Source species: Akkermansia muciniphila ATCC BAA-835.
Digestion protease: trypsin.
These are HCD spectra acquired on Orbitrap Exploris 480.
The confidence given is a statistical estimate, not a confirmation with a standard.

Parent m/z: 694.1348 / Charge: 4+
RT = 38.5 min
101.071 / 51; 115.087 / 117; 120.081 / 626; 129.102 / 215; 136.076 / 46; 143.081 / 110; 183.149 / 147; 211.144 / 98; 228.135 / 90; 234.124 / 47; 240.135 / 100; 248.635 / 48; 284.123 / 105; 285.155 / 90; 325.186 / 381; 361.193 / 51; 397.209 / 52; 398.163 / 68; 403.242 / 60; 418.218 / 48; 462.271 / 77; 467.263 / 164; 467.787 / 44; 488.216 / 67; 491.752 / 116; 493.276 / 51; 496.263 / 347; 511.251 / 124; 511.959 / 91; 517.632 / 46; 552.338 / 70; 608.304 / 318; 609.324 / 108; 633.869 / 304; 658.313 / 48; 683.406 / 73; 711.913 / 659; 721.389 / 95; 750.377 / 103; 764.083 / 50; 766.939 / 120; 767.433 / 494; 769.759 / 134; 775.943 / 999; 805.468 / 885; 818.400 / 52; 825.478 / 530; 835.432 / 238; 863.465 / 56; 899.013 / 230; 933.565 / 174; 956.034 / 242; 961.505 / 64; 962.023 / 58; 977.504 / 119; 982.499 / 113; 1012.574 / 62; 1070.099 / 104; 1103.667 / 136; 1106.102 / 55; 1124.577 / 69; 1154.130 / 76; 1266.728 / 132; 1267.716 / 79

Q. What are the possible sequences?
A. {"AAPINPADINFVQGVYGLKPVLPHSR": 0.99}

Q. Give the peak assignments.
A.
ion	m/z
y4	496.263
y4++	248.635
y7 +PVL	805.468
y7++	403.242
y8 +K	933.565
y10 +GL	1103.667
y10++	552.338
y11 +Y	1266.728
y11++	633.869
y12++ +V	683.406
y13++ +G	711.913
y14++ +Q	775.943
y14+++	517.632
y15++ +V	825.478
y16++ +F	899.013
y17++ +N	956.034
y18++ +I	1012.574
y19++ +D	1070.099
y21++ +PA	1154.130
y21+++	769.759
b2 +AA	143.081
b3 +P	240.135
b5 +IN	467.263
b8 +PAD	750.377
b9 +I	863.465
b10 +N	977.504
b11 +F	1124.577
y14-H2O++	766.939
y14-NH3++	767.433
a2	115.087
internal-PI-CO	183.149
internal-PI	211.144
internal-IN	228.135
internal-PAD	284.123
internal-VQG	285.155
internal-PIN	325.186
internal-PADI	397.209
internal-YGLK	462.271
internal-PINPA	493.276
internal-PADIN	511.251
internal-PINPAD	608.304
imm Q	101.071
imm F	120.081
imm Y	136.076

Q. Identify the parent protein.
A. enoyl-[acyl-carrier-protein] reductase (Amuc_1190, B2URD0), residues 41 to 66.

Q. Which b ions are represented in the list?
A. b2, b3, b5, b8, b9, b10 and b11.